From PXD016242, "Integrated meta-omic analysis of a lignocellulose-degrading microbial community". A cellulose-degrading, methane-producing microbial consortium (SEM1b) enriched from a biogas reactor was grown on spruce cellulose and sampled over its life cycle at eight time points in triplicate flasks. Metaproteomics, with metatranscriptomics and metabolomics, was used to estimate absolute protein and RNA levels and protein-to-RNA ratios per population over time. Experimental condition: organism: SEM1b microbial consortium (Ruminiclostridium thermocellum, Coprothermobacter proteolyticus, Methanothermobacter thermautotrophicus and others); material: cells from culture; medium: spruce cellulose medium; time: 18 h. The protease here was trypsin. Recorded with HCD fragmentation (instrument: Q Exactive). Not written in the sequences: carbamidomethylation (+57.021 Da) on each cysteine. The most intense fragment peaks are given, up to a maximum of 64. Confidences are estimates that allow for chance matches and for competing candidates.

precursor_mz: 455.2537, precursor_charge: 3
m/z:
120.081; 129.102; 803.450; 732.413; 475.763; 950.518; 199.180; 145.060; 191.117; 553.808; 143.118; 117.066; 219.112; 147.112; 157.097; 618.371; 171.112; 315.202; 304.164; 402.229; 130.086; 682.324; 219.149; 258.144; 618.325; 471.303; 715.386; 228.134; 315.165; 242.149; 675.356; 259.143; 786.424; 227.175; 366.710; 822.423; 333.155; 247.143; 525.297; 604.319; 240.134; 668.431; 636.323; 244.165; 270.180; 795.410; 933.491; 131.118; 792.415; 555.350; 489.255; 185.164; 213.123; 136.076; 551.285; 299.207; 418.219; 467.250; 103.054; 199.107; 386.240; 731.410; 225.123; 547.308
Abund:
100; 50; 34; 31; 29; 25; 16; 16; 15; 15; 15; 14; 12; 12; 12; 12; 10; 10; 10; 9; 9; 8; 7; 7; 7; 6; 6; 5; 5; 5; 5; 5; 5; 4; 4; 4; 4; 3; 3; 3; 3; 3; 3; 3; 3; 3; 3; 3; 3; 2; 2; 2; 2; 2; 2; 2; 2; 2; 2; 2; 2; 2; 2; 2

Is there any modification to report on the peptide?
No.

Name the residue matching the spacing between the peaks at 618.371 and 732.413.
Gap: 114.042 | Match: asparagine (N) | Residue mass: 114.043

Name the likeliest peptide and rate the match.
1. SGLGVFANFRPAK (high)

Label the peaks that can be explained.
a2 117.066
F immonium 120.081
y1-H2O 129.102
y1-NH3 130.086
internal-GL-CO 143.118
b2 145.060
y1 147.112
internal-GV 157.097
internal-GL 171.112
internal-FA-CO 191.117
internal-FA 219.112
internal-VF-CO 219.149
internal-GLG 228.134
b3-H2O 240.134
internal-VF 247.143
b3 258.144
internal-LGV 270.180
internal-GVF 304.164
b4 315.165
y3 315.202
internal-FAN 333.155
y6^2+ 366.710
y7^2+ 402.229
internal-NFR 418.219
y8-NH3^2+ 467.250
y4 471.303
y8^2+ 475.763
internal-ANFR 489.255
y9^2+ 525.297
y10^2+ 553.808
y5 618.371
y6-NH3 715.386
y6 732.413
y7-NH3 786.424
y7 803.450
y8-NH3 933.491
y8 950.518

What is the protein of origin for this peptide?
3-isopropylmalate dehydrogenase (leuB, L7VNW4, Thermoclostridium stercorarium), residues 102 to 114.

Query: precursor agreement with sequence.
The mass error is -1.1 ppm, as the calculated m/z is 455.2542.